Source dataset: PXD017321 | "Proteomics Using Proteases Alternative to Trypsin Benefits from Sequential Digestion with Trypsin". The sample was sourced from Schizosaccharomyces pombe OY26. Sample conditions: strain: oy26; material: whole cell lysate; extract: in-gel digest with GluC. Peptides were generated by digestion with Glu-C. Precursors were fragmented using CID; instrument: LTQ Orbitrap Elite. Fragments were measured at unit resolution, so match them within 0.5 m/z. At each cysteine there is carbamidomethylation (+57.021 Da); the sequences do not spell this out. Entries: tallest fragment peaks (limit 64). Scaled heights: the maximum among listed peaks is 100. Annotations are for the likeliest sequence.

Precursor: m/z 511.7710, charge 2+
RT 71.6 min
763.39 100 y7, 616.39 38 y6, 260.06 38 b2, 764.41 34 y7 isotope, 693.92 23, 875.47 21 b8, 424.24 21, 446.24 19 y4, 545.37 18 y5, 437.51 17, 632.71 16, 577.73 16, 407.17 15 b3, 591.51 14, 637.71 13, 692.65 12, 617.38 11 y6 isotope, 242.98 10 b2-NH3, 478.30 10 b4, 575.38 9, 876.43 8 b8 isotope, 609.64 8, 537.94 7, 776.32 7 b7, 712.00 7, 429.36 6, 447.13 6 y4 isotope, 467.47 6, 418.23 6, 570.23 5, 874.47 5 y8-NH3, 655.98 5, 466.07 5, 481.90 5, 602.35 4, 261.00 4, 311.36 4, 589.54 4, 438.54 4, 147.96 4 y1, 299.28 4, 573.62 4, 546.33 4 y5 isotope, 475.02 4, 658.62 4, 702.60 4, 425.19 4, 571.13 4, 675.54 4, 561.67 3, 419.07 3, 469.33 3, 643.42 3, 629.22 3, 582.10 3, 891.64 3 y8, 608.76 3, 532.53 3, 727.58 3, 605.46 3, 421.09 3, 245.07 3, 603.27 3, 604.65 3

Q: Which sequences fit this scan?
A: MQFAVKAVE (prob. 99%)

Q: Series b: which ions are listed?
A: b2, b3, b4, b7 and b8.